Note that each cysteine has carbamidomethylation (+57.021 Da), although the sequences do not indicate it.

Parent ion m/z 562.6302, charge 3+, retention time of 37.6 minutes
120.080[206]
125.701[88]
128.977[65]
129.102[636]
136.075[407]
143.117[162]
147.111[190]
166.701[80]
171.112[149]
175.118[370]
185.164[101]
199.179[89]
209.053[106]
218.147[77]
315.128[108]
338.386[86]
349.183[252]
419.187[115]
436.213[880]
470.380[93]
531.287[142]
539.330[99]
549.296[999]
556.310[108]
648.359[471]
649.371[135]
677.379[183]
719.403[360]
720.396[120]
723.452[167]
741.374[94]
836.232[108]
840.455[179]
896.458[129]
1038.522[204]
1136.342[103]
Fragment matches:
175.118 y(1)+ +R
349.183 y(3)+ +SS
436.213 y(4)+ +S
549.296 y(5)+ +I
648.359 y(6)+ +V
719.403 y(7)+ +A
556.310 b(5)+
896.458 b(9)+
1038.522 b(11)+ +AA
419.187 y(4)-NH3+
531.287 y(5)-H2O+
143.117 AV-CO internal
171.112 AV internal
315.128 DQA internal
Call: IKDQAGPDAAAVISSSR
Chance of being right: 98%
PTMs: none; Monoisotopic mass: 1684.8744 Da; Error: -3.3 ppm; Bond coverage: 8 of 16; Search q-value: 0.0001; Protein match: Formate dehydrogenase, alpha subunit (fdsA, A0A0K2GHV6); Taxon: Nitrospira moscoviensis; Residues whose order the peaks leave open: I1-A5, G6-A9

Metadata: organism=Nitrospira moscoviensis. The protease here was trypsin. The instrument was Q Exactive.